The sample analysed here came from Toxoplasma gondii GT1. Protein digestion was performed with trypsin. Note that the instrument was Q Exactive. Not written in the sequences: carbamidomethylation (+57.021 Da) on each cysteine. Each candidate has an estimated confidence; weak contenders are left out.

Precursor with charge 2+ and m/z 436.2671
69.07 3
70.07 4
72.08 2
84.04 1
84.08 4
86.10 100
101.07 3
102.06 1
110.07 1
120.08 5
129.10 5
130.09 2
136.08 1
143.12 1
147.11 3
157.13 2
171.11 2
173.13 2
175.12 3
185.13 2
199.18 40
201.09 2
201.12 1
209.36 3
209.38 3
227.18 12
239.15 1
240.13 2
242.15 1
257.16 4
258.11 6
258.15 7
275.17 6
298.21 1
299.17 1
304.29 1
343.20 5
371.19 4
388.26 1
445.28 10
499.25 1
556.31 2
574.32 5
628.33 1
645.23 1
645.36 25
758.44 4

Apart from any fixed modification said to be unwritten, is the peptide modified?
No, none to report.

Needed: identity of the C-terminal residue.
The residue is lysine (K).

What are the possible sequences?
ILAEGLQK (99%)

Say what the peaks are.
84.04 is imm(E-H2O), 84.08 is imm(K-NH3), 86.10 is imm(L/I), 101.07 is imm(Q), 102.06 is imm(E), 129.10 is y1-H2O, 130.09 is y1-NH3, 143.12 is internal GL-CO, 147.11 is y1, 157.13 is internal LA-CO, 171.11 is internal GL, 185.13 is internal LA, 199.18 is a2, 201.09 is internal AE, 227.18 is b2, 242.15 is internal LQ, 257.16 is y2-H2O, 258.11 is internal AEG, 258.15 is y2-NH3, 275.17 is y2, 298.21 is b3, 299.17 is internal GLQ, 371.19 is internal LAEG, 388.26 is y3, 445.28 is y4, 556.31 is y5-H2O, 574.32 is y5, 628.33 is y6-NH3, 645.36 is y6, 758.44 is y7

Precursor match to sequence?
The m/z should be 436.2660 in theory, so the error is +2.5 ppm.